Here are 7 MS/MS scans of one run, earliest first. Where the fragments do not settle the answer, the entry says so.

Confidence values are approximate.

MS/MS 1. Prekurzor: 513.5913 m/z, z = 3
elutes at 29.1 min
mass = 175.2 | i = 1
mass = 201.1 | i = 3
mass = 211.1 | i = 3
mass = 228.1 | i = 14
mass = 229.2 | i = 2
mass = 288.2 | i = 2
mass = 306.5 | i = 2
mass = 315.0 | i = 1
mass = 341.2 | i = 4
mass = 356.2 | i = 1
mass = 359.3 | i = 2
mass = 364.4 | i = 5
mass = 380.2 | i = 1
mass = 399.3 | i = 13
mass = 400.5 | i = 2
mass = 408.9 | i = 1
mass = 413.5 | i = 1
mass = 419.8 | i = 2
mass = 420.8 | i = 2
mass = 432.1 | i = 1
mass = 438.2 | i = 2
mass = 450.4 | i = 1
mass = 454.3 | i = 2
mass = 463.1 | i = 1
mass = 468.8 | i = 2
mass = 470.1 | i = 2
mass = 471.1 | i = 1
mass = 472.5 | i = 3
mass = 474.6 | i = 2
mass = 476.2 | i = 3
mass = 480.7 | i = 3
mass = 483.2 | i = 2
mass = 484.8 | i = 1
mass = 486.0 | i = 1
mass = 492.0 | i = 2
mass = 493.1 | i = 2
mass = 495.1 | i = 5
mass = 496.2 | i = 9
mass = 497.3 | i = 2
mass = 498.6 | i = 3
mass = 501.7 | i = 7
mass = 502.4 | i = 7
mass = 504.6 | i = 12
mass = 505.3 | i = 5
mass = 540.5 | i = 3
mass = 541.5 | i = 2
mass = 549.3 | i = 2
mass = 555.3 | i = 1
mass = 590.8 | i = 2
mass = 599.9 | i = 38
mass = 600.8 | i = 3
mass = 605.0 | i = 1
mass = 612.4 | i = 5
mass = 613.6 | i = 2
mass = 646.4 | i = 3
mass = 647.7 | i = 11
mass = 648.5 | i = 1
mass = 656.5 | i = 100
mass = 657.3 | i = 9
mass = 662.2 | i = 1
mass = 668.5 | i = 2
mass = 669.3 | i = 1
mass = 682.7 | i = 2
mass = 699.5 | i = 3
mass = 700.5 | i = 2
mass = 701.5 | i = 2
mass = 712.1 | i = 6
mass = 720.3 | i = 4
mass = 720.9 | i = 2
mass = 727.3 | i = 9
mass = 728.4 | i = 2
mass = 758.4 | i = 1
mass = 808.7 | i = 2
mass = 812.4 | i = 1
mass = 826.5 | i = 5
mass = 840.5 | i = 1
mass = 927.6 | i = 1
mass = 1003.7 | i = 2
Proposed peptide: VQLTEQIN[Deamidated]GGGHER
Estimated confidence: 99%
Annotated peaks:
  211.1 b2-NH3
  228.1 b2
  341.2 b3
  364.4 y7++
  599.9 y11++
  612.4 y6
  647.7 y12-H2O++
  656.5 y12++
  699.5 b6
  700.5 b6 13C
  727.3 y7
  728.4 y7 13C

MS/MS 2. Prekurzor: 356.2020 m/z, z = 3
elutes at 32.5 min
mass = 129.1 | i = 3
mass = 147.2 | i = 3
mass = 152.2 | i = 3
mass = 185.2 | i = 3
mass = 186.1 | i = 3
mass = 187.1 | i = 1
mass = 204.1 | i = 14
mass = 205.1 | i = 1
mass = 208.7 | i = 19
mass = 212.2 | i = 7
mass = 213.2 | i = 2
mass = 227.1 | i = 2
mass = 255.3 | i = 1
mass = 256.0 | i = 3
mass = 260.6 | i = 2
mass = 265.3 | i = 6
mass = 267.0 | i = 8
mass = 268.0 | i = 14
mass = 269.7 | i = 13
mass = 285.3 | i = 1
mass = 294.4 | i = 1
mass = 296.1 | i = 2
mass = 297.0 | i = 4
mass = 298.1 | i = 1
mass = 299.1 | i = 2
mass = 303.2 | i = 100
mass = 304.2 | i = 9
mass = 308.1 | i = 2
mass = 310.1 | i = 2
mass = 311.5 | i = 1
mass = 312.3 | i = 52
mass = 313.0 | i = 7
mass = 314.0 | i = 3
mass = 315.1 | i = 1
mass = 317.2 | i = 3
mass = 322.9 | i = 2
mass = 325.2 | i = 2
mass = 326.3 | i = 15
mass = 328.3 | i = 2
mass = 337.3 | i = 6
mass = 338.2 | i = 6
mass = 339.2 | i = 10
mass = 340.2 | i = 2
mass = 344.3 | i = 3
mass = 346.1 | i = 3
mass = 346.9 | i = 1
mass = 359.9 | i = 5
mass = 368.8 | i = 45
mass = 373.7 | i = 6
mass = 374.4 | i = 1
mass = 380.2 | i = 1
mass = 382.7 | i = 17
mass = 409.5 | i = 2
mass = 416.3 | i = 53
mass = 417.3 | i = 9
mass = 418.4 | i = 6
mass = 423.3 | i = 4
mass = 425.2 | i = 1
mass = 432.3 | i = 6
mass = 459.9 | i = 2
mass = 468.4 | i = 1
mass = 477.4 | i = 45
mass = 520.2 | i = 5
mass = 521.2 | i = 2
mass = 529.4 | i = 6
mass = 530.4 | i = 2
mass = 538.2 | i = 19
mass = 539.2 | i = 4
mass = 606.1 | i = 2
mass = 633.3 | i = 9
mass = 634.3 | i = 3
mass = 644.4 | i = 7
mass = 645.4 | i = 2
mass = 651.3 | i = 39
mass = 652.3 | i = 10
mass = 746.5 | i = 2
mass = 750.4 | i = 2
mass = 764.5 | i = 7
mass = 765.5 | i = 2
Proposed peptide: IGHN[Deamidated]DILVGK
Estimated confidence: 99%
Annotated peaks:
  129.1 y1-H2O
  147.2 y1
  186.1 y2-H2O
  204.1 y2
  208.7 y4++
  265.3 y5++
  269.7 b5++
  303.2 y3
  326.3 b6++
  382.7 b7++
  416.3 y4
  417.3 y4 13C
  432.3 b8++
  477.4 y9++
  520.2 b5-H2O
  521.2 b5-H2O 13C
  529.4 y5
  530.4 y5 13C
  538.2 b5
  539.2 b5 13C
  633.3 b6-H2O
  644.4 y6
  645.4 y6 13C
  651.3 b6
  652.3 b6 13C
  764.5 b7
  765.5 b7 13C

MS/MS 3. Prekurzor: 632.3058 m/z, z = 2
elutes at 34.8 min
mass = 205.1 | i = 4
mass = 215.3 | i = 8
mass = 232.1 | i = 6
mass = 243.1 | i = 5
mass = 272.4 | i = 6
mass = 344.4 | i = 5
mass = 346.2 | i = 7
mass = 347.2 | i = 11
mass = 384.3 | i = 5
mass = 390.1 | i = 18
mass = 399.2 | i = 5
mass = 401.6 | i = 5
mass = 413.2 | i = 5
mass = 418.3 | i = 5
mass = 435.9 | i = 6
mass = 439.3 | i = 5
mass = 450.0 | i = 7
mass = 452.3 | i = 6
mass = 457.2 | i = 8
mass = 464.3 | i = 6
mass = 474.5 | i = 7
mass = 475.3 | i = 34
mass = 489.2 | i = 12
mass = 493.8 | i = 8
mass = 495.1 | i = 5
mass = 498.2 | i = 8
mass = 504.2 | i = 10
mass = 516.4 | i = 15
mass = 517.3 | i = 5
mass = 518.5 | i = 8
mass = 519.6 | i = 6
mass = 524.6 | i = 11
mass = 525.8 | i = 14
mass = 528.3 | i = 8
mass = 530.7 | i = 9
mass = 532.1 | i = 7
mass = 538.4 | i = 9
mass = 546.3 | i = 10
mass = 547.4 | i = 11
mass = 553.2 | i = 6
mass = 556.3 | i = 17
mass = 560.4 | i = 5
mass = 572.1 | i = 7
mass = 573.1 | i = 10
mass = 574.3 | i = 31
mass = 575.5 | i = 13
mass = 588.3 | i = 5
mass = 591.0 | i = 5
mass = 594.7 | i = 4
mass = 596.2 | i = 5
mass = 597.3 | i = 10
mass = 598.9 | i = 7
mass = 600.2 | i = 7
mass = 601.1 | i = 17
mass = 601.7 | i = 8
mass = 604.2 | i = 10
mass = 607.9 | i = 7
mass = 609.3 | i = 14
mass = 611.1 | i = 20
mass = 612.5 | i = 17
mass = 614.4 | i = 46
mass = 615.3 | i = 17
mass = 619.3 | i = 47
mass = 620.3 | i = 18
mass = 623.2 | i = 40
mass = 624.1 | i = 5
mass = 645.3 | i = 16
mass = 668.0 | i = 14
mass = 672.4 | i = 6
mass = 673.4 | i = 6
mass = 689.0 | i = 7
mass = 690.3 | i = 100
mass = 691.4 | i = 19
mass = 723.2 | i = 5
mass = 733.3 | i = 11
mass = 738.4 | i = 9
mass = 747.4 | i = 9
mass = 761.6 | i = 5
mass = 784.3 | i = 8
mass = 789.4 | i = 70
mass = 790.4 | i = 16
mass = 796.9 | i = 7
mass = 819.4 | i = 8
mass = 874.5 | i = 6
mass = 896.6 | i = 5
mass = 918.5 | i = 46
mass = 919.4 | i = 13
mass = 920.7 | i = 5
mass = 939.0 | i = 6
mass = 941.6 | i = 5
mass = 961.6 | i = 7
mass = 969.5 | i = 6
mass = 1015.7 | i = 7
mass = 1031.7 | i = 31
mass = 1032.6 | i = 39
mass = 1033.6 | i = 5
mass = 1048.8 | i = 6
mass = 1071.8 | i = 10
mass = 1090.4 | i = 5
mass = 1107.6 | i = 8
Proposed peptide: none found

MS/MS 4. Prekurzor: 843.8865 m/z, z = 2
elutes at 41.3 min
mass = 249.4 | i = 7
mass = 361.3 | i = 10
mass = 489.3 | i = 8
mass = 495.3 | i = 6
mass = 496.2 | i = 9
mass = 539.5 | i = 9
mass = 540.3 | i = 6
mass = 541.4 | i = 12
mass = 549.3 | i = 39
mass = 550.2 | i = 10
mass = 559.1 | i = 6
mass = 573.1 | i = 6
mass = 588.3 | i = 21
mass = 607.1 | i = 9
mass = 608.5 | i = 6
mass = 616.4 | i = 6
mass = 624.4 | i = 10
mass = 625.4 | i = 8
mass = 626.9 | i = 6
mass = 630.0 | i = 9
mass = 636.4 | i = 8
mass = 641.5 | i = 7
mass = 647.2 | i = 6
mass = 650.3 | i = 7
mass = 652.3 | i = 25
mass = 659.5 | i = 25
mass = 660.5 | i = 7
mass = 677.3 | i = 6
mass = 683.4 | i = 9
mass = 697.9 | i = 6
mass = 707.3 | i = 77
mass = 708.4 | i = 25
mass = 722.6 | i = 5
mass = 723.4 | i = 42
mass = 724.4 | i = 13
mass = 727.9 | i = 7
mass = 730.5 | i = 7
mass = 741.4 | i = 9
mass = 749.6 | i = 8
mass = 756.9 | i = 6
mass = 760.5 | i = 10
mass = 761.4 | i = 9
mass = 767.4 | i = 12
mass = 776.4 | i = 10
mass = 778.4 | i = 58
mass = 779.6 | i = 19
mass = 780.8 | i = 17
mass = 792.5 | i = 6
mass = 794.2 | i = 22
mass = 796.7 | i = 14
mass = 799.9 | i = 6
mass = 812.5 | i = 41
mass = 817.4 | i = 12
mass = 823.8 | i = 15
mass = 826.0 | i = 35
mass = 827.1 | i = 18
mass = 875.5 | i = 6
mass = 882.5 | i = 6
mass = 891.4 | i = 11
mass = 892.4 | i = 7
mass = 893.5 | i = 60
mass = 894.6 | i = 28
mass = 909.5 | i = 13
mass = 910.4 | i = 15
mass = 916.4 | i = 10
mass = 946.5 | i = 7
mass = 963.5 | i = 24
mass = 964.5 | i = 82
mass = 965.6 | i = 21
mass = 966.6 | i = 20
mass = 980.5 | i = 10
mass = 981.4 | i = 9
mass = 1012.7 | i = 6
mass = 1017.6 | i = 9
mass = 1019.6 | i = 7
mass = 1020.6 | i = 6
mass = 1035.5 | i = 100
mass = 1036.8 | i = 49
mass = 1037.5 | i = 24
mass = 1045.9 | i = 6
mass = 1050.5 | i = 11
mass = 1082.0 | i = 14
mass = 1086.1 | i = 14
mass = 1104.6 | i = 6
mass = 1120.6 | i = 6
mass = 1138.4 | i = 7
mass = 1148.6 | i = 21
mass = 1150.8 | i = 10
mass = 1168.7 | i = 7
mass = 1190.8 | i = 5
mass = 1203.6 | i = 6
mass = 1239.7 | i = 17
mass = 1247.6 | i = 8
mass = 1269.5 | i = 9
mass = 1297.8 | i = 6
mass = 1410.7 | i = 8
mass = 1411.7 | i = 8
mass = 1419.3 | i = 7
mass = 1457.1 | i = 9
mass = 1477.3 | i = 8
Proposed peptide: unidentified

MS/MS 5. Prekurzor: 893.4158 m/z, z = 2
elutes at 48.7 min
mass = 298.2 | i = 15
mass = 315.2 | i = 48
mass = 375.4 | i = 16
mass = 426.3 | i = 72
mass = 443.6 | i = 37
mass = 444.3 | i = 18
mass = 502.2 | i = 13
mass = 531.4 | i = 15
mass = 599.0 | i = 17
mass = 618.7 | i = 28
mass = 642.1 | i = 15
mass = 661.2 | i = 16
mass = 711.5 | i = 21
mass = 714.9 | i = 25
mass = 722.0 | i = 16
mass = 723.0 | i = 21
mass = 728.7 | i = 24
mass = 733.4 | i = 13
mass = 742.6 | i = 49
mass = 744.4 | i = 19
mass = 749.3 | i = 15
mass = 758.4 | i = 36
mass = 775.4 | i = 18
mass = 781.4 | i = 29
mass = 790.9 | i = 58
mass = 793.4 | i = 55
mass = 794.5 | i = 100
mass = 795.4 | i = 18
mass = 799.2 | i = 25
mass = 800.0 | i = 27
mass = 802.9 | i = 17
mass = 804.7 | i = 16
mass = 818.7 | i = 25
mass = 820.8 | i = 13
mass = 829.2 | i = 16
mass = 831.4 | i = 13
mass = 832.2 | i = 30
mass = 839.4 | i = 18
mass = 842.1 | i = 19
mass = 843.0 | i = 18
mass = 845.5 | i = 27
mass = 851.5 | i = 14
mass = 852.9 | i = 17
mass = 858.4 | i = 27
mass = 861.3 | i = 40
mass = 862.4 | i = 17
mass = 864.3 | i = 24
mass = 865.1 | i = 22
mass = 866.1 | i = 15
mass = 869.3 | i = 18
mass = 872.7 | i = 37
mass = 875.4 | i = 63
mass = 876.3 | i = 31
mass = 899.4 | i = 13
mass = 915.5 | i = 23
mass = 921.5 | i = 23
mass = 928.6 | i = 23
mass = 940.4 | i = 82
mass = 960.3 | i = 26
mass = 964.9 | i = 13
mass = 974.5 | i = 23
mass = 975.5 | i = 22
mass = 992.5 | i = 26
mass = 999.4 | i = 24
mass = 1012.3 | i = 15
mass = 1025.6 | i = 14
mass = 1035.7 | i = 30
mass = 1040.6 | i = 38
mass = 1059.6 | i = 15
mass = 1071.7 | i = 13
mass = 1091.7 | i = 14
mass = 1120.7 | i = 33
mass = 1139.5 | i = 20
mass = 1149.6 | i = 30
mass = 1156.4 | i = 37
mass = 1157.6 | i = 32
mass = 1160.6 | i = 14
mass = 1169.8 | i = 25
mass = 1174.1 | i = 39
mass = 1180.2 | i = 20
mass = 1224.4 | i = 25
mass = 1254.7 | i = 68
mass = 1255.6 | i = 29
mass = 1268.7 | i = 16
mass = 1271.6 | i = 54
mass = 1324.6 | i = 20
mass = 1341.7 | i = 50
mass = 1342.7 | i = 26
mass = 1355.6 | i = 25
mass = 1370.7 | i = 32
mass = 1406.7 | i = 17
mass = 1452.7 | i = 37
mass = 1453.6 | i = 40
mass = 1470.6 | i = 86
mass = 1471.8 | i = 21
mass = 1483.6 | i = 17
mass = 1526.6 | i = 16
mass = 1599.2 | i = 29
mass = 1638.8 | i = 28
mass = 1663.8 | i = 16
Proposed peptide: TSLNDSQVM[Oxidation]YWEPAK as its M+1 isotope
Estimated confidence: 99%
Annotated peaks:
  298.2 y3-NH3
  315.2 y3
  444.3 y4
  742.6 y12++
  793.4 y6
  845.5 b8
  940.4 y7
  974.5 b9-H2O
  992.5 b9
  1254.7 y10
  1255.6 y10 13C
  1324.6 b11-NH3
  1341.7 b11
  1342.7 b11 13C
  1453.6 b12-NH3
  1470.6 b12
  1471.8 b12 13C
  1483.6 y12
  1638.8 b14

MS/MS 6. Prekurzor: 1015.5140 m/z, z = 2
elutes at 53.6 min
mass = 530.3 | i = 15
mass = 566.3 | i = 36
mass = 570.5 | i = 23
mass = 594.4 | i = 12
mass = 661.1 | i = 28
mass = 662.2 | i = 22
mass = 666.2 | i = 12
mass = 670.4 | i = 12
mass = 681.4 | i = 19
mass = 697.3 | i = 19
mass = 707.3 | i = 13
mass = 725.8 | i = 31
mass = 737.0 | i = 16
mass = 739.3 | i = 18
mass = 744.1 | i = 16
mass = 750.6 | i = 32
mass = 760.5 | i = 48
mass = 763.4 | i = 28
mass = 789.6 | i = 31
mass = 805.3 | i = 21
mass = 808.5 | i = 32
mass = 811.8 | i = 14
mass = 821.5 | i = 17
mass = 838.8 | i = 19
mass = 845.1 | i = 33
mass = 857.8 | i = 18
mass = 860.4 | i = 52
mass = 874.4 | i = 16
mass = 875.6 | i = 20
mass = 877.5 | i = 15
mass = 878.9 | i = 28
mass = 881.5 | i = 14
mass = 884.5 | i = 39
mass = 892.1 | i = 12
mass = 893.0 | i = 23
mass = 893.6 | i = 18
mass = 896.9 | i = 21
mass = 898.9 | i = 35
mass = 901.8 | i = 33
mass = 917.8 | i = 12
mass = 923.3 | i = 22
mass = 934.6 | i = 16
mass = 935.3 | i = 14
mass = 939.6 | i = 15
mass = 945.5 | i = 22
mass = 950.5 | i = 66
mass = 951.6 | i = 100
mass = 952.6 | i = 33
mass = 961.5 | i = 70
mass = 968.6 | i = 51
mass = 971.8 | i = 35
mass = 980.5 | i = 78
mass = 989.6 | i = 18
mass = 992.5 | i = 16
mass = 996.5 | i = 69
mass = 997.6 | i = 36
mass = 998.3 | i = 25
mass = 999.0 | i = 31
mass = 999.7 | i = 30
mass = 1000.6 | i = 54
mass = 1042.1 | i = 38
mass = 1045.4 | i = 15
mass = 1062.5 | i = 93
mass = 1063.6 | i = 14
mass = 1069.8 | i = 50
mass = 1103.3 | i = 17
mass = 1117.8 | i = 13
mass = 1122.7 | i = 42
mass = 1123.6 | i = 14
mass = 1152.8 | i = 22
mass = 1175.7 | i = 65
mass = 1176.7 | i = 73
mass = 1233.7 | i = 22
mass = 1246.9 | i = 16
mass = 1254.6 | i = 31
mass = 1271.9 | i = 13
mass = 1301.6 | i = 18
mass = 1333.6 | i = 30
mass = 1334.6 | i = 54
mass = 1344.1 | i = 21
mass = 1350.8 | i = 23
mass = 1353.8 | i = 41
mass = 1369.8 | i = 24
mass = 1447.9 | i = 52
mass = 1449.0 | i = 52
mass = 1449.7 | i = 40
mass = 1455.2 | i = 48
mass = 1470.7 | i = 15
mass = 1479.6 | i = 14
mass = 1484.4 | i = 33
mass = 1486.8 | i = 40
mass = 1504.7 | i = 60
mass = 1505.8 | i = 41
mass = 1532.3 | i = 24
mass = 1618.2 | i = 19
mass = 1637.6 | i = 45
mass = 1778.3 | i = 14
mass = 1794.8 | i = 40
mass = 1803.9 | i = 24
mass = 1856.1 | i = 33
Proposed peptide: unassigned

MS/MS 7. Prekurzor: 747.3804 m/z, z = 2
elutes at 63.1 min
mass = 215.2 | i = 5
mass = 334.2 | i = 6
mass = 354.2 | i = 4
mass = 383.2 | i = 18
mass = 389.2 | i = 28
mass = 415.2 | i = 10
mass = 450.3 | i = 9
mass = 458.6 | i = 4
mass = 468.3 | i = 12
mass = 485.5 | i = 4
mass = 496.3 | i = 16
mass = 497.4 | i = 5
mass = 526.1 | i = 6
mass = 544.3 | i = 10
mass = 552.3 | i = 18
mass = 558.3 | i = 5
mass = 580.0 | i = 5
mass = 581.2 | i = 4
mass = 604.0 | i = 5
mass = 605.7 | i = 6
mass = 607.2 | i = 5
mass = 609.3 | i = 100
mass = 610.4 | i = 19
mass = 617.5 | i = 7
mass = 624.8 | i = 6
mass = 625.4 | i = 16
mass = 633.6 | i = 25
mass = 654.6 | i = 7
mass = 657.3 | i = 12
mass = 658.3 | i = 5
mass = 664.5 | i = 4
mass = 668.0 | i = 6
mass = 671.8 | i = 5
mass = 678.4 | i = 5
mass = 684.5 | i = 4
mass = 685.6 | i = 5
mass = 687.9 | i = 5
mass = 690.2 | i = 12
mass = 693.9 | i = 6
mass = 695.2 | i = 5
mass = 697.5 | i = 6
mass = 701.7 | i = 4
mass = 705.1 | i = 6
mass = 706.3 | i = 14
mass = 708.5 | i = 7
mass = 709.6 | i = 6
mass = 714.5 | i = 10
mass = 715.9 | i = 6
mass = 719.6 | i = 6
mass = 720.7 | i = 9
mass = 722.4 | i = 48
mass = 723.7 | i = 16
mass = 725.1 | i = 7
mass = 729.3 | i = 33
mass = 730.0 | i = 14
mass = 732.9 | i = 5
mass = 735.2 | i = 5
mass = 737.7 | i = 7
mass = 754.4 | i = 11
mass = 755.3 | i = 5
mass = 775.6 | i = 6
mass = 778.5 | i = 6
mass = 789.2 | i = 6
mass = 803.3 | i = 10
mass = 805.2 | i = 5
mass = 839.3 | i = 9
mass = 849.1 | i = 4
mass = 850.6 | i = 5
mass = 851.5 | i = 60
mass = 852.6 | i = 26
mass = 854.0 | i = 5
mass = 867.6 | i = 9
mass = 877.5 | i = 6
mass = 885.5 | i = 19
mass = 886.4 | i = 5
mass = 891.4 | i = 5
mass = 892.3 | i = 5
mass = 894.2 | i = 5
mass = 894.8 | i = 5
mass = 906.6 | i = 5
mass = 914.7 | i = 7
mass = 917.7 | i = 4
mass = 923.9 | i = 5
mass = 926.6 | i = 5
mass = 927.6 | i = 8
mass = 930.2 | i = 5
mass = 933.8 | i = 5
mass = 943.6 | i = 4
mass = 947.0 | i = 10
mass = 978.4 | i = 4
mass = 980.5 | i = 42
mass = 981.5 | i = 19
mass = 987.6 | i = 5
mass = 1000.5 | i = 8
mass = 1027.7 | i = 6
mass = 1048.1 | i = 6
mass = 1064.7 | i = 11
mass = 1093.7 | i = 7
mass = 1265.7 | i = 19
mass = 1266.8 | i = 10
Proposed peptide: EVN[Deamidated]GLEEIGYTLR
Estimated confidence: 95%
Annotated peaks:
  383.2 b4-H2O
  389.2 y3
  496.3 b5-H2O
  497.4 b5-H2O 13C
  552.3 y4
  609.3 y5
  610.4 y5 13C
  633.6 y11++
  722.4 y6
  754.4 b7-H2O
  851.5 y7
  852.6 y7 13C
  885.5 b8
  886.4 b8 13C
  980.5 y8
  981.5 y8 13C
  1093.7 y9
  1265.7 y11
  1266.8 y11 13C

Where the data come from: In terms of species, the sample is from Granulicella sp. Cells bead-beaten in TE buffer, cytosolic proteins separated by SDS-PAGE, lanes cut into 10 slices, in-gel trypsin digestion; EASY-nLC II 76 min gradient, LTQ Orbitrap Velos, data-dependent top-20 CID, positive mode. Experimental condition: strain: WH15; genome: CP042596; material: cells (cytosolic protein extract); time: day 4 of growth; medium: PSYL5 medium. Protein digestion was performed with trypsin. MS/MS on LTQ Orbitrap Velos, fragmentation by CID. Low-resolution MS/MS; allow 0.5 m/z on fragment masses.